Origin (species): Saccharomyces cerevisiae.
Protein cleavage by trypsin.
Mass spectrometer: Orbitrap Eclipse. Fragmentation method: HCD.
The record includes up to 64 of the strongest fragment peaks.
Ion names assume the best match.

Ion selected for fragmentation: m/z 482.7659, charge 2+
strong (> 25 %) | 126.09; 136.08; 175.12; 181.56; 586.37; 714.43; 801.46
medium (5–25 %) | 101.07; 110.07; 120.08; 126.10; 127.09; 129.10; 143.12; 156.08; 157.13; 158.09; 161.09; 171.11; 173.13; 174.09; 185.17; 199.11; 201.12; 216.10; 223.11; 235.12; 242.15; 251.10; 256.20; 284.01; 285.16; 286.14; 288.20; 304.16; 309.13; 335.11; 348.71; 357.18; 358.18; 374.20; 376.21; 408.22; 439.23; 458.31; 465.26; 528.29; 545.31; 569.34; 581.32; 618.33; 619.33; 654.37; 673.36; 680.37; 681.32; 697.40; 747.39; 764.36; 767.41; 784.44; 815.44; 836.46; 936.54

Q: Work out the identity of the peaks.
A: y1 (175.12), y2 (288.20), y4 (458.31), y5 (586.37), y6 (714.43), y7 (801.46), b2 (251.10), y1-NH3 (158.09), y5-NH3 (569.34), y6-NH3 (697.40), y7-NH3 (784.44), a2 (223.11), imm. Q (101.07), imm. Y (136.08)

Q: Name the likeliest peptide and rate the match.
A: YSQQGLLR (prob. 99%)

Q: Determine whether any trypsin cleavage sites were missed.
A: None were missed.